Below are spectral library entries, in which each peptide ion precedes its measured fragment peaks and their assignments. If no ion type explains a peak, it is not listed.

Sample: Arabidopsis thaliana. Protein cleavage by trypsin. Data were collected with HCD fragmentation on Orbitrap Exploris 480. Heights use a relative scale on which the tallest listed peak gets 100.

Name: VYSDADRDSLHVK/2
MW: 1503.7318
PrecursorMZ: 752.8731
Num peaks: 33
129.103 11 y1-H2O
130.087 5 y1-NH3
136.076 20 Y immonium
147.113 14 y1
209.140 5 internal HV-CO
228.171 4 y2-H2O
235.145 26 a2
237.135 10 internal HV
246.182 25 y2
263.140 9 b2
383.241 13 y3
520.779 10 y9++
583.357 7 y5
621.282 4 b11-H2O++
621.812 7 y11++
630.287 61 b11++
679.822 16 b12++
703.340 10 y12++
743.870 11 p-H2O++
854.486 6 y7
922.392 12 b8
1009.424 11 b9
1094.514 23 a10
1104.500 6 b10-H2O
1122.509 100 b10
1155.577 4 y10
1225.587 5 y11-NH3
1231.573 8 a11
1242.612 22 y11
1259.568 33 b11
1330.642 4 a12
1358.636 4 b12
1405.674 5 y12
Chance of being right: 0.99

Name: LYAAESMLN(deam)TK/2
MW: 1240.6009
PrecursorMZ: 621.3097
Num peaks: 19
129.103 15 y1-H2O
130.087 9 y1-NH3
136.076 100 Y immonium
143.082 6 internal AA
147.113 18 y1
207.113 6 internal YA-CO
235.108 7 internal YA
248.161 32 y2
249.160 92 a2
277.155 39 b2
348.193 14 b3
363.188 22 y3
476.272 8 y4
694.346 12 y6
823.390 12 y7
894.427 19 y8
947.456 4 y9-H2O
965.464 42 y9
1128.529 8 y10
Chance of being right: 0.99

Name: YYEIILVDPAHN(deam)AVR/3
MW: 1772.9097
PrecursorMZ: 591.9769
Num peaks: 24
136.076 100 Y immonium
199.181 19 internal II-CO
215.140 12 internal EI-CO
227.176 21 internal II
243.135 15 internal EI
293.114 13 internal YE
299.140 65 a2
299.160 9 y5++
327.135 24 b2
328.187 8 internal LVD
345.225 23 y3
356.219 11 internal EII
383.205 37 y7++
440.718 14 y8++
456.178 21 b3
460.253 15 y4
490.253 10 y9++
546.795 17 y10++
597.312 9 y5
603.337 10 y11++
765.403 69 y7
880.430 25 y8
979.499 21 y9
1092.583 15 y10
Chance of being right: 0.99

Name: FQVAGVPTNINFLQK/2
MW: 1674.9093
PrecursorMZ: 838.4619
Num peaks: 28
120.081 56 F immonium
129.103 5 y1-H2O
200.140 5 internal QV-CO
228.135 19 internal QV
259.109 13 b2-NH3
276.135 94 b2
313.152 8 internal PTN
327.204 4 internal VAGV
375.204 28 b3
426.236 9 internal PTNI
503.262 12 b5
535.326 7 y4
537.803 4 y9++
540.280 7 internal PTNIN
574.337 7 a6
602.331 6 b6
649.369 16 y5
687.348 11 internal PTNINF
762.452 5 y6
783.407 6 b8-NH3
800.433 7 b8
876.500 5 y7
1056.588 5 y9-H2O
1057.577 10 y9-NH3
1074.598 100 y9
1230.687 15 y11
1301.726 16 y12
1400.794 10 y13
Chance of being right: 0.99

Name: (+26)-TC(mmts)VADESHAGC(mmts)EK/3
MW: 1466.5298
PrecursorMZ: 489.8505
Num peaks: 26
129.103 29 y1-H2O
130.087 23 y1-NH3
143.118 19 internal VA-CO
147.113 29 y1
171.113 11 internal VA
187.072 16 internal AD
249.073 100 a2
258.146 8 y2-H2O
277.068 48 b2
345.639 14 y6++
376.137 9 b3
389.156 13 y7++
444.672 14 y8-H2O++
453.677 13 y8++
482.174 22 y4
511.191 28 y9++
537.704 9 y10-H2O++
546.709 76 y10++
553.212 46 y5
596.244 9 y11++
690.271 24 y6
777.303 26 y7
888.338 8 y8-H2O
906.346 17 y8
1021.375 29 y9
1092.411 41 y10
Chance of being right: 0.85